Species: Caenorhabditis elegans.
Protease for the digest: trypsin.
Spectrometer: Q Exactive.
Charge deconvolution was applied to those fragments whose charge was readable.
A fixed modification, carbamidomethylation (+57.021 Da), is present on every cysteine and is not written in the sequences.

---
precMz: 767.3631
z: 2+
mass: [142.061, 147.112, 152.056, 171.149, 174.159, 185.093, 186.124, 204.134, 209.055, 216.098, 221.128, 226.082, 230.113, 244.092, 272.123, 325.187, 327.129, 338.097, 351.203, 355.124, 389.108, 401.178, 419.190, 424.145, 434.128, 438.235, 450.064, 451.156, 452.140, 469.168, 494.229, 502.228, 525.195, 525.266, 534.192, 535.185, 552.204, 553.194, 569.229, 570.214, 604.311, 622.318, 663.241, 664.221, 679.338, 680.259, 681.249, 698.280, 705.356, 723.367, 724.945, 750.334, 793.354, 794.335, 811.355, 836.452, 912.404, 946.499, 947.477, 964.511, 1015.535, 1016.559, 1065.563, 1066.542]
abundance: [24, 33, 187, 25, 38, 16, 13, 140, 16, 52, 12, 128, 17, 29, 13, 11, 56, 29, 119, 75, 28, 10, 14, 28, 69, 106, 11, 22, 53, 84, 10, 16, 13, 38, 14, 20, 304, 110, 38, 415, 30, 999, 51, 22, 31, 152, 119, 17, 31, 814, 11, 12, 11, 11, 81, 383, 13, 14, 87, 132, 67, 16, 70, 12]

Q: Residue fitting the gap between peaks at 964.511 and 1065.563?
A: The interval measures 101.052 and matches threonine (T), residue mass 101.048.

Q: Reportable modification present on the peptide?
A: Affirmative: cyclisation to pyroglutamate on the N-terminus.

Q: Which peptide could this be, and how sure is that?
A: {"(pyro)-QNENTQITPSSFGK": 0.99}

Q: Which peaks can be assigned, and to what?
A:
147.112  y(1)
185.093  internal PS
186.124  y(2)-H2O
204.134  y(2)
209.055  b(2)-NH3
216.098  internal NT
226.082  b(2)
230.113  internal TQ
244.092  internal NE
272.123  internal PSS
327.129  a(3)
338.097  b(3)-NH3
351.203  y(3)
355.124  b(3)
419.190  internal PSSF
438.235  y(4)
451.156  b(4)-H2O
452.140  b(4)-NH3
469.168  b(4)
525.266  y(5)
552.204  b(5)-H2O
553.194  b(5)-NH3
570.214  b(5)
604.311  y(6)-H2O
622.318  y(6)
680.259  b(6)-H2O
681.249  b(6)-NH3
698.280  b(6)
705.356  y(7)-H2O
723.367  y(7)
793.354  b(7)-H2O
794.335  b(7)-NH3
811.355  b(7)
836.452  y(8)
912.404  b(8)
946.499  y(9)-H2O
947.477  y(9)-NH3
964.511  y(9)
1065.563  y(10)